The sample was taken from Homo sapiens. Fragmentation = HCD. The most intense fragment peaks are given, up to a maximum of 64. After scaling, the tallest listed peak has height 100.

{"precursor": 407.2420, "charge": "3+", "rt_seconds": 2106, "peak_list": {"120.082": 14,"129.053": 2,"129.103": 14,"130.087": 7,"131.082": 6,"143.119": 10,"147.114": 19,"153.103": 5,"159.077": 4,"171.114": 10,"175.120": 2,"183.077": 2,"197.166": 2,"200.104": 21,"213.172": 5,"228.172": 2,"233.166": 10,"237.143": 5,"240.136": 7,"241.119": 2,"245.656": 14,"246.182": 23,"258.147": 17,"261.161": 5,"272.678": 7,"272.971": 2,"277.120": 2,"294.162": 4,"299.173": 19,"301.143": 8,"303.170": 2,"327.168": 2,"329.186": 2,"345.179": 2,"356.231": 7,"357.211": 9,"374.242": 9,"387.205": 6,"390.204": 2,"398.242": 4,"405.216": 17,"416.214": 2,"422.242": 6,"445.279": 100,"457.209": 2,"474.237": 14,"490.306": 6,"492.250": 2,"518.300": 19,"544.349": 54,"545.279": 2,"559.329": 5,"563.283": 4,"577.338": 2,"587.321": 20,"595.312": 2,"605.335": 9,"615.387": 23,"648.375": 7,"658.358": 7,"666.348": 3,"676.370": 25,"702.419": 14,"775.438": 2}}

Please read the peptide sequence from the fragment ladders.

The precursor is at m/z 407.2420, its charge is 3+, and its neutral mass is 1218.704 Da.

Reading from the C-terminal end, the y series starts at water plus a proton (19.018):
y1 147.114: +128.096 = K
y2 246.182: +99.068 = V
y3 374.242: +128.060 = Q
y4 445.279: +71.037 = A
y5 544.349: +99.070 = V
y6 615.387: +71.038 = A
y7 702.419: +87.032 = S
What is left from the last y ion to MH+: 517.29 = residues left unassigned

b ions read from the N-terminal end; the starting point is a proton (1.007):
b2 258.147: +257.140 = tentatively E + K, or R + T, order unknown
b3 405.216: +147.069 = F
b4 518.300: +113.084 = L/I
b5 605.335: +87.035 = S
b6 676.370: +71.035 = A
b7 775.438: +99.068 = V

Result: (257.140 Da)FLSAVAQVK, incomplete where a mass is shown. L is written for L/I.

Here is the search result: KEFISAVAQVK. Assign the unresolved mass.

257.140: KE, 257.138 by calculation
Whole peptide: calculated 1218.697 Da, measured 1218.704.

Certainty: very strong, 99%
What each peak is:
147.114: y1
246.182: y2
374.242: y3
445.279: y4
544.349: y5
272.678: y5^2+
615.387: y6
702.419: y7
258.147: b2
405.216: b3
518.300: b4
605.335: b5
303.170: b5^2+
676.370: b6
775.438: b7
129.103: y1-H2O
130.087: y1-NH3
228.172: y2-H2O
356.231: y3-H2O
240.136: b2-H2O
241.119: b2-NH3
387.205: b3-H2O
587.321: b5-H2O
294.162: b5-H2O^2+
658.358: b6-H2O
490.306: a4
577.338: a5
648.375: a6
131.082: int(SA-CO)
143.119: int(AV-CO)
159.077: int(SA)
171.114: int(AV)
200.104: int(AQ)
233.166: int(FI-CO)
261.161: int(FI)
277.120: int(EF)
299.173: int(VAQ)
329.186: int(SAVA)
390.204: int(EFI)
398.242: int(VAQV)
120.082: Imm-F